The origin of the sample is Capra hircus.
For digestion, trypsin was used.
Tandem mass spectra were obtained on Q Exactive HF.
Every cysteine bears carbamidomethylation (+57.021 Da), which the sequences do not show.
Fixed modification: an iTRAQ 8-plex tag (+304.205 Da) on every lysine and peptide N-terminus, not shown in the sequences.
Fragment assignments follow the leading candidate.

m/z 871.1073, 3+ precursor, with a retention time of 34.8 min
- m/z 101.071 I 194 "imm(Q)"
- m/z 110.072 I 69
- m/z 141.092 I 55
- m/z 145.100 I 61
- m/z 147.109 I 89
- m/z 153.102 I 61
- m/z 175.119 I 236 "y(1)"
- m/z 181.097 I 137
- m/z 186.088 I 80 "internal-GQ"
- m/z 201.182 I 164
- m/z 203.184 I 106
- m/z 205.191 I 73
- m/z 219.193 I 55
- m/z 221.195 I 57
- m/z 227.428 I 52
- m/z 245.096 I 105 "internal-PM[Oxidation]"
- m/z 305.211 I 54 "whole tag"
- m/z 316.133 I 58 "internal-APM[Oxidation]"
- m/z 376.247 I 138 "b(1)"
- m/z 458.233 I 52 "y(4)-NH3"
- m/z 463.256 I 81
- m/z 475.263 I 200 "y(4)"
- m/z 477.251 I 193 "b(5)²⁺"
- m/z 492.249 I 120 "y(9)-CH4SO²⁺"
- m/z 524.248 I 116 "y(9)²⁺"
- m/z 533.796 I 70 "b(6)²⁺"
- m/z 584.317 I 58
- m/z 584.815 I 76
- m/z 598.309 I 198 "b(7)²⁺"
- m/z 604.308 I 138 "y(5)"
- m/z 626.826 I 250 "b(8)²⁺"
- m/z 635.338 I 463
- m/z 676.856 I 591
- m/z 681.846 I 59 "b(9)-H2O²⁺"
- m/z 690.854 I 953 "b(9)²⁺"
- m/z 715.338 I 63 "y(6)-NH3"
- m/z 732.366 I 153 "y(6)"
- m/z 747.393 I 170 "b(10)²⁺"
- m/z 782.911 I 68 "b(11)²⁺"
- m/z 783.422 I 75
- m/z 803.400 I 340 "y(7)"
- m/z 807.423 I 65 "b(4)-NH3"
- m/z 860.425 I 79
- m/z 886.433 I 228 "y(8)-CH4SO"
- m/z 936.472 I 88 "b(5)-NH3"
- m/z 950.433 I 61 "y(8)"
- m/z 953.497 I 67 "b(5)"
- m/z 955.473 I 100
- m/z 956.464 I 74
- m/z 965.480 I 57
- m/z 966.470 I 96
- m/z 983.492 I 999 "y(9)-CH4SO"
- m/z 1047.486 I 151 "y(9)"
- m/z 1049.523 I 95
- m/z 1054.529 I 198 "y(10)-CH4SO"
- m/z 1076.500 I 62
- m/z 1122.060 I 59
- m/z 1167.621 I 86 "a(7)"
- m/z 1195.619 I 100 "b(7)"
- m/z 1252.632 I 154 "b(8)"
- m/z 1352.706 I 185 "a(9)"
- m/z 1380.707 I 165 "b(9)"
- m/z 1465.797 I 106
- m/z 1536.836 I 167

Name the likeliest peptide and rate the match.
AYREELEGQLAPM[Oxidation]AQETQAR
How sure: 99%

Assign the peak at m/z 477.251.
The peak at m/z 477.251 is b(5)²⁺: the first 5 residues (AYREE), charge 2+.

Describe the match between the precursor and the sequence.
Computed m/z 871.1078, giving -0.5 ppm error.

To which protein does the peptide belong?
Apolipoprotein E (APOE, A0A452FLE8), residues 100 to 119; it is shared, with other genes numbering 1.